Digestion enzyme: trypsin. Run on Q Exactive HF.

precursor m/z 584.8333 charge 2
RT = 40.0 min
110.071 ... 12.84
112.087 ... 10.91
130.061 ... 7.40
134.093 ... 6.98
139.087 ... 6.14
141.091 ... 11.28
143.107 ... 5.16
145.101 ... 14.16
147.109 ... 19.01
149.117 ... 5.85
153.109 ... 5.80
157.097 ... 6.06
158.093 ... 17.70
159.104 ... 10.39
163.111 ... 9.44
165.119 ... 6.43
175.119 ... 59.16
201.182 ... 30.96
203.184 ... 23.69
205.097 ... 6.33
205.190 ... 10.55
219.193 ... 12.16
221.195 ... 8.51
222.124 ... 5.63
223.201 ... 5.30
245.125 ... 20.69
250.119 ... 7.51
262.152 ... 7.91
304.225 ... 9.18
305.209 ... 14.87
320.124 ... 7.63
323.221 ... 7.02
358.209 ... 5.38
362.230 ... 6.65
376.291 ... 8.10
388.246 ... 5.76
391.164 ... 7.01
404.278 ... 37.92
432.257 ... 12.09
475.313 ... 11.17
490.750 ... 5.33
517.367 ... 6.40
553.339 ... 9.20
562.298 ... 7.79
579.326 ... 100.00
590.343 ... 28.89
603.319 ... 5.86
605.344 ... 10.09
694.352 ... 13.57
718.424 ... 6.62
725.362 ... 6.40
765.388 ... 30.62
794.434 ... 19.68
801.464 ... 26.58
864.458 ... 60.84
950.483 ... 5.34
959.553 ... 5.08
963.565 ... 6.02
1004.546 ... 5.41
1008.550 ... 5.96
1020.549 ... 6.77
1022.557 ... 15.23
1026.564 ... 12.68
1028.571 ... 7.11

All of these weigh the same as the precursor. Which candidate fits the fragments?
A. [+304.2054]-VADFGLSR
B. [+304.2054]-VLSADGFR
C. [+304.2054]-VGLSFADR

A: [+304.2054]-VADFGLSR. Ion matches (b and y): 10 for A, 4 for B and 3 for C.

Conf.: 99%
Fragment annotation: 112.087 immonium R-NH3, 158.093 y(1)-NH3, 175.119 y(1), 205.097 int(FG), 245.125 y(2)-NH3, 262.152 y(2), 320.124 int(DFG), 358.209 y(3)-NH3, 376.291 a(1), 391.164 int(ADFG), 404.278 b(1), 432.257 y(4), 475.313 b(2), 562.298 y(5)-NH3, 579.326 y(5), 590.343 b(3), 694.352 y(6), 765.388 y(7), 794.434 b(5)